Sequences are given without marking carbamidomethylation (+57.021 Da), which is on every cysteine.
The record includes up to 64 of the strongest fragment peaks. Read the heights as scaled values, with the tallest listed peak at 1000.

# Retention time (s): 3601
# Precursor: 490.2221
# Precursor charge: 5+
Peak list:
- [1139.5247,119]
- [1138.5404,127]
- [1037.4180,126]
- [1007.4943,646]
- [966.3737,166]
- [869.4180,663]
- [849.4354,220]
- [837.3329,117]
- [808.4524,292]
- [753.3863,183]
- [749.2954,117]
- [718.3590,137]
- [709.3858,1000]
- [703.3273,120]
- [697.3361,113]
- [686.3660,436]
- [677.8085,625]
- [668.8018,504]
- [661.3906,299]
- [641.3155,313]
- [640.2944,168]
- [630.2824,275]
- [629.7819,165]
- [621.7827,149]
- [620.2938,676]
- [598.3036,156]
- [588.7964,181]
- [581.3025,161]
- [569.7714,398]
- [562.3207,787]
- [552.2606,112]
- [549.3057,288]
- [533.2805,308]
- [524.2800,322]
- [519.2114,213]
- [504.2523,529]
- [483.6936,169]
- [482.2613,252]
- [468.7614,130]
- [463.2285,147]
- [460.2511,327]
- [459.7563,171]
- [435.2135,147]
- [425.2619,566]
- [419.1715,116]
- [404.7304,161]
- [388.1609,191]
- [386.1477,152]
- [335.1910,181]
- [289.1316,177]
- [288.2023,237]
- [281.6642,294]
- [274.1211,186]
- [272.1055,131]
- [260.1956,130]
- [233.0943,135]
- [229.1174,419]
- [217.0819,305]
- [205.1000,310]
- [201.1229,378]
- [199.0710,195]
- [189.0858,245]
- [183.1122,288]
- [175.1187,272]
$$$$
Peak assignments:
y1 +R: 175.1187
y2 +I: 288.2023
y3 +H: 425.2619
y4 +H: 562.3207
y4^2: 281.6642
y5 +V: 661.3906
y6 +F: 808.4524
y6^2: 404.7304
y7^2 +Q: 468.7614
y8^2 +E: 533.2805
y10^2 +SE: 641.3155
b2 +CK: 289.1316
b6: 837.3329
b6^2: 419.1715
b7 +E: 966.3737
b7^2: 483.6936
b8 +A: 1037.4180
b8^2: 519.2114
y7-NH3^2: 460.2511
y8-H2O^2: 524.2800
y9-H2O^2: 588.7964
y11-NH3^2: 697.3361
b2-NH3: 272.1055
internal PCQ: 386.1477
internal PCQYEA: 749.2954
Top candidate: CKPCQYEAESEEQFVHHIR
Confidence: 0.99
PTMs: only the fixed ones
Elemental formula: C104H155N31O34S2
Bond coverage: 13 of 18
Protein: RE1-silencing transcription factor (REST, Q13127)
Protein positions: 161-179
Taxon: Homo sapiens
Precursor neutral mass: 2446.074 Da
Residues the ladder does not order: C1-K2, P3-Y6, S10-E11
Likely interfering peptide: IDTMGTYHGMTLK (3+, m/z 489.90): b2 229.1174, y2 260.1956, y5 549.3057, y6 686.3660, y9 1007.4943, y10 1138.5404

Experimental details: Material from Homo sapiens was analysed. Sample conditions: strain: K562; treatment: none (nuclear proteome); extract: nuclear extract, FASP digest; method: label-free, SAX fractionation; fraction: SAX pH 5. Protein cleavage by trypsin. Note that fragmentation was by HCD.